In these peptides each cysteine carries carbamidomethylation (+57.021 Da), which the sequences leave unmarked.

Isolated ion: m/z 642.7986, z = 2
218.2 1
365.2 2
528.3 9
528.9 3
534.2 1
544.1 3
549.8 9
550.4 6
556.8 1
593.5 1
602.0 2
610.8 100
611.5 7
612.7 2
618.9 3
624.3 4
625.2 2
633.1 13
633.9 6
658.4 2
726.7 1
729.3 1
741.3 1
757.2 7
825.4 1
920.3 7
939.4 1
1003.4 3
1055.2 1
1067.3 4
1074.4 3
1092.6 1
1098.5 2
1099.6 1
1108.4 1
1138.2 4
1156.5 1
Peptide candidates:
  [+42.0106]-SREENVYM[+15.9949]AK (0.99)
PTMs: acetylation on the N-terminus and oxidation on M8 | Calculated mass: 1283.5816 Da | Matched intensity: 18% | Cleavages seen: 5 of 9 | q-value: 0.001 | Measured neutral mass: 1283.583 Da | Order taken from the database: S1-E4, N5-V6
Peak identities: 528.3 (y4+), 544.1 (b4+), 633.9 (prec-H2O++), 757.2 (b6+), 920.3 (b7+), 1067.3 (b8+), 1138.2 (b9+)

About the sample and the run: Sample source (organism): Oryza sativa. For digestion, trypsin was used. Note that the instrument was LTQ Orbitrap. Fragments were measured at unit resolution, so match them within 0.5 m/z.